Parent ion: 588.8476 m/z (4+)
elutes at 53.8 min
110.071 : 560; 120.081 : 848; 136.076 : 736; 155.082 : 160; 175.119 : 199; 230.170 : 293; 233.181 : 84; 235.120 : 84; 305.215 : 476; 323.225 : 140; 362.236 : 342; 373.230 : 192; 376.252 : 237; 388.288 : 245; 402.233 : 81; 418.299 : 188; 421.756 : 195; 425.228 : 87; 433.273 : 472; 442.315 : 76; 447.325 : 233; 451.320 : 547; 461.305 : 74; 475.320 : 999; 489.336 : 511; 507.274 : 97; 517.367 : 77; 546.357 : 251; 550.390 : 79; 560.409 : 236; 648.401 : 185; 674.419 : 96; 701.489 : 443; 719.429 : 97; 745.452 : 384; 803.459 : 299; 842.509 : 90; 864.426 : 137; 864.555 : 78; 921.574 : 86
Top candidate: [+304.2071]-QLQEIFENYK[+304.2071]K[+304.2071] (prob. 99%)
Formula: C90[13C]21H177N19[15N]6O29; Precursor error: -2.5 ppm; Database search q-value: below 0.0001; Protein match: Nucleoprotein TPR (TPR, P12270); Residues: 674-684; Measured neutral mass: 2351.361 Da; Residues the ladder does not order: I5-Y9
Fragment ions: 120.081 is imm. F, 136.076 is imm. Y, 305.215 is intact tag, 433.273 is b1, 442.315 is y2++, 451.320 is y1, 546.357 is b2, 674.419 is b3, 803.459 is b4

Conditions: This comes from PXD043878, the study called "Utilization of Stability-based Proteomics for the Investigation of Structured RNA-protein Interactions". Sample from Homo sapiens. Sample details: strain: LNCaP; material: nuclear lysate. The proteins underwent trypsin digestion. Instrument used: Orbitrap Exploris 480. Fragmentation used: HCD.